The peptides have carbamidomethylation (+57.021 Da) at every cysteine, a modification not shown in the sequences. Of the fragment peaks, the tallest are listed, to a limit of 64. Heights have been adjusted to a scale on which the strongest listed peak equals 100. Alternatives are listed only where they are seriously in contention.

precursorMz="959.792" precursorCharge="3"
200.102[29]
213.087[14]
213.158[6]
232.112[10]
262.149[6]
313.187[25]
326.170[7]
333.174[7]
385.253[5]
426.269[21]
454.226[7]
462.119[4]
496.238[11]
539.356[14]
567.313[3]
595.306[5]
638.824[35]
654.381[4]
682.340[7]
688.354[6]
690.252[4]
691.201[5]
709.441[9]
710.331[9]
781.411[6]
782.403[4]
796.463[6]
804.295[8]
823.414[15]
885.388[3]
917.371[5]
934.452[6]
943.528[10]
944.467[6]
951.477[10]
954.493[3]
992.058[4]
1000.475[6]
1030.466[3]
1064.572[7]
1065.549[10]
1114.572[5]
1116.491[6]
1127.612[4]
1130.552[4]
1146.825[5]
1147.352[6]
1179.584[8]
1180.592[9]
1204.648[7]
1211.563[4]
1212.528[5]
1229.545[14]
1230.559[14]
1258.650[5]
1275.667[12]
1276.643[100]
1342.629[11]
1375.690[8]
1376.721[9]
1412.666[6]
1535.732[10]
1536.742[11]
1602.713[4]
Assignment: AQILLDCGEDNICVPDLQLDVYGEK
Probability: 99%
Formula: C123H197N31O44S2
Theoretical neutral mass: 2876.3572 Da
Matched intensity: 69%
Bonds covered: 18 of 24
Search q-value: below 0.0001
Measured neutral mass: 2876.354 Da
Residues the ladder does not order: A1-Q2, C7-E9, D10-N11, G23-K25
Annotation: 1276.643 = y11, 638.824 = y11^2+, 200.102 = b2, 313.187 = b3, 426.269 = b4, 823.414 = y7, 1230.559 = b11 isotope, 213.087 = internal PD, 539.356 = b5, 1229.545 = b11, 1536.742 = y13 isotope, 496.238 = y4, 1342.629 = b12, 1535.732 = y13, 951.477 = y8, 710.331 = y6, 1180.592 = y10 isotope, 1375.690 = y12, 1179.584 = y10, 682.340 = internal PDLQLD, 454.226 = internal PDLQ, 333.174 = y3, 326.170 = internal PDL, 1064.572 = y9, 934.452 = y8-NH3, 1000.475 = b9, 688.354 = y12^2+, 1212.528 = b11-NH3, 595.306 = y5, 654.381 = b6, 567.313 = internal PDLQL
Probable second peptide in the scan: ATENDIANFFSPLNPIR (2+), giving 385.253 = y3, 796.463 = y7, 943.528 = y8, 1204.648 = y10

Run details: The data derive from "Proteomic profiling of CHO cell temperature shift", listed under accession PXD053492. Taxonomy: Cricetulus griseus. The proteins had been digested by trypsin. The spectra come from Orbitrap Eclipse, and fragmentation was by HCD.